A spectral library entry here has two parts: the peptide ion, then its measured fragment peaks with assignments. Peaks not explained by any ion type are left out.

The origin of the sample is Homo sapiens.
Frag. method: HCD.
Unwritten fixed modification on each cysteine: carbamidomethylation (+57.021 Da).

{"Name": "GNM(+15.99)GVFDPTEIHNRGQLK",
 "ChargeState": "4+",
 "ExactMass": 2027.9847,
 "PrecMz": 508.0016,
 "msms": [[101.071, 6, "Q immonium"], [102.055, 13, "E immonium"], [110.071, 20, "H immonium"], [120.081, 56, "F immonium"], [129.102, 72, "y1-H2O"], [130.086, 17, "y1-NH3"], [147.113, 27, "y1"], [155.046, 7, "b2-NH3"], [157.097, 28, "int(GV)"], [172.072, 15, "b2"], [205.066, 9, "int(M(+15.99)G)"], [235.109, 8, "int(FD-CO)"], [260.196, 28, "y2"], [263.103, 18, "int(FD)"], [304.134, 8, "int(M(+15.99)GV)"], [319.108, 12, "b3"], [359.105, 13, "b4-NH3"], [376.133, 11, "b4"], [426.745, 27, "y7^2"], [431.575, 55, "y11^3"], [447.206, 13, "a5"], [458.175, 8, "b5-NH3"], [475.201, 9, "b5"], [547.809, 21, "y9^2"], [598.331, 54, "y10^2"], [637.853, 16, "y11-H2O^2"], [638.348, 17, "y11-NH3^2"], [646.858, 100, "y11^2"], [704.371, 24, "y12^2"], [777.907, 21, "y13^2"]]}
P(correct): 99%

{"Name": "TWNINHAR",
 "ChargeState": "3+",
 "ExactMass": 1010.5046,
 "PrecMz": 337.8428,
 "msms": [[110.072, 4, "H immonium"], [159.092, 31, "W immonium"], [175.120, 6, "y1"], [192.112, 5, "y3^2"], [200.140, 39, "int(NI-CO)"], [228.135, 10, "int(NI)"], [246.156, 20, "y2"], [249.134, 10, "y4^2"], [260.140, 53, "a2"], [270.124, 3, "b2-H2O"], [288.135, 25, "b2"], [301.131, 5, "int(WN)"], [304.163, 5, "y7^3"], [305.675, 10, "y5^2"], [331.843, 4, "precursor-H2O^3"], [354.183, 30, "y6-NH3^2"], [362.697, 100, "y6^2"], [383.217, 18, "y3"], [447.225, 48, "y7-NH3^2"], [455.738, 58, "y7^2"], [480.229, 5, "y4-NH3"], [497.260, 65, "y4"], [610.343, 18, "y5"], [724.389, 20, "y6"]]}
P(correct): 99%